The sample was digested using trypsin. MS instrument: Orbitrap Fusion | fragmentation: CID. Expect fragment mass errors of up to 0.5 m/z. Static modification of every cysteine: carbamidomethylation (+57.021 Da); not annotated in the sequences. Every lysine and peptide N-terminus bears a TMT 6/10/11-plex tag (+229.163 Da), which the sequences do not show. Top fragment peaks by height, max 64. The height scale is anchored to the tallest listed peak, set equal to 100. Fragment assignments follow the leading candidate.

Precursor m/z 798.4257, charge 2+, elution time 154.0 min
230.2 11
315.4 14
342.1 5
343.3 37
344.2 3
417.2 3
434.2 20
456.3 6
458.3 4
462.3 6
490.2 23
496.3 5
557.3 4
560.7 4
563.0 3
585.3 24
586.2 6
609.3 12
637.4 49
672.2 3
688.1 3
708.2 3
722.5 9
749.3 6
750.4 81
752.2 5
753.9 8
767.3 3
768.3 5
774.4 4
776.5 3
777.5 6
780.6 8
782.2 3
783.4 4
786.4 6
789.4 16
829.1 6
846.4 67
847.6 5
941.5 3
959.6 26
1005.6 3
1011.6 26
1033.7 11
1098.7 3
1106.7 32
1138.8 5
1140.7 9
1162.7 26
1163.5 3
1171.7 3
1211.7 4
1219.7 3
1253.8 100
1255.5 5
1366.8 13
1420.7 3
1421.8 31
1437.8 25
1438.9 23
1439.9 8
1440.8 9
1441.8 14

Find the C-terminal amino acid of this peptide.
It is arginine (R).

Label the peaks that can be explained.
| m/z | ion |
|---|---|
| 434.2 | y4 |
| 749.3 | y6 +WE |
| 846.4 | y7 +P |
| 959.6 | y8 +L |
| 1106.7 | y9 +F |
| 1253.8 | y10 +F |
| 343.3 | b1 +I |
| 490.2 | b2 +F |
| 637.4 | b3 +F |
| 750.4 | b4 +L |
| 847.6 | b5 +P |
| 1033.7 | b6 +W |
| 1162.7 | b7 +E |
| 1219.7 | b8 +G |
| 1421.8 | b10 +SD |
| 417.2 | y4-NH3 |
| 941.5 | y8-H2O |
| 315.4 | a1 |
| 462.3 | a2 |
| 609.3 | a3 |
| 722.5 | a4 |
| 1005.6 | a6 |
| 789.4 | p-H2O++ |
| 1163.5 | b7 M+1 |

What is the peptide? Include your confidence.
IFFLPWEGSDR
Assignment confidence: firm, 99%

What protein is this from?
Hapless 2 (PAPYR_8205, A0ABQ8UEL8), residues 252 to 262.

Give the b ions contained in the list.
b1, b2, b3, b4, b5, b6, b7, b8 and b10.

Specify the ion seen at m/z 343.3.
m/z 343.3 is assigned as b1, that is, the first residue (I), charge 1+.